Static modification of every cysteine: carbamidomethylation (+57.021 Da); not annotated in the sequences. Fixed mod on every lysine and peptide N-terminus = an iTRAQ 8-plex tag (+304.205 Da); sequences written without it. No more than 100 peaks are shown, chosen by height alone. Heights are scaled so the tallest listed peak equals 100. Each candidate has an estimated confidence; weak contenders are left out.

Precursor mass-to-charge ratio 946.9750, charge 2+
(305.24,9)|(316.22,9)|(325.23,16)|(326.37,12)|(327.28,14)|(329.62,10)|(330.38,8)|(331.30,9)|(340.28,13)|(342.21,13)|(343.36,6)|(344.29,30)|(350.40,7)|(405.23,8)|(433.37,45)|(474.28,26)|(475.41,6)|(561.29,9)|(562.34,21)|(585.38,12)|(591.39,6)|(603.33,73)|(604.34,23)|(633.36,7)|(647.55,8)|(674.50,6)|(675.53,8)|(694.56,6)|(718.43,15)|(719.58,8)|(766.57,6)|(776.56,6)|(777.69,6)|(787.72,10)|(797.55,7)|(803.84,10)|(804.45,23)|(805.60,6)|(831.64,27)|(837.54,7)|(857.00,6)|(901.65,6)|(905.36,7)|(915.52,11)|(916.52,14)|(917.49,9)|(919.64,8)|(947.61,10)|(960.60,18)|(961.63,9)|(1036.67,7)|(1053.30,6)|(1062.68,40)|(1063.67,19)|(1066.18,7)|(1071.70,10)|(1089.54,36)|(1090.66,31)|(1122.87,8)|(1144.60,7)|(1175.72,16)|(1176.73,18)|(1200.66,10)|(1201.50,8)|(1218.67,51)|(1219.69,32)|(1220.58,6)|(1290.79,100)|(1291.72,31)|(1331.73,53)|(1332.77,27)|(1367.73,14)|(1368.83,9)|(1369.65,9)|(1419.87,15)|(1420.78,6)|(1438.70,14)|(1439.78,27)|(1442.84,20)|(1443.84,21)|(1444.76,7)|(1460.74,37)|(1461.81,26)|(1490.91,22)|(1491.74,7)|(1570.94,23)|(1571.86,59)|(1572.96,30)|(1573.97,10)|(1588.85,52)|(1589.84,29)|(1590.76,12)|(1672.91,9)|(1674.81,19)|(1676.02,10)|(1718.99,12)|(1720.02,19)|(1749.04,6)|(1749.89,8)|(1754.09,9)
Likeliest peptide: QELEEELDEAVER, probability 0.99
Modified residues: only the fixed ones | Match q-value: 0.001 | Residues the ladder does not order: V11-E12
Peak labels: 474.28 y4, 603.33 y5, 718.43 y6, 831.64 y7, 960.60 y8, 1089.54 y9, 1218.67 y10, 1331.73 y11, 1460.74 y12, 433.37 b1, 562.34 b2, 675.53 b3, 804.45 b4, 1062.68 b6, 1175.72 b7, 1290.79 b8, 1419.87 b9, 1490.91 b10, 1718.99 b12, 585.38 y5-H2O, 1200.66 y10-H2O, 1442.84 y12-H2O, 1443.84 y12-NH3, 915.52 b5-H2O, 916.52 b5-NH3, 1571.86 b11-H2O, 405.23 a1, 647.55 a3, 776.56 a4, 475.41 y4 isotope, 604.34 y5 isotope, 719.58 y6 isotope, 805.60 b4 isotope, 917.49 b5-NH3 isotope, 961.63 y8 isotope, 1063.67 b6 isotope, 1090.66 y9 isotope, 1201.50 y10-H2O isotope, 1219.69 y10 isotope, 1291.72 b8 isotope, 1332.77 y11 isotope, 1420.78 b9 isotope, 1444.76 y12-NH3 isotope, 1461.81 y12 isotope, 1491.74 b10 isotope, 1572.96 b11-H2O isotope

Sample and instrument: Material from Rattus rattus was analysed. The sample: material: INS-1E insulinoma cells; strain: INS-1E. enzyme=trypsin. Note that the data were acquired on LTQ Orbitrap Velos with CID fragmentation. Fragment m/z values are accurate only to about 0.5.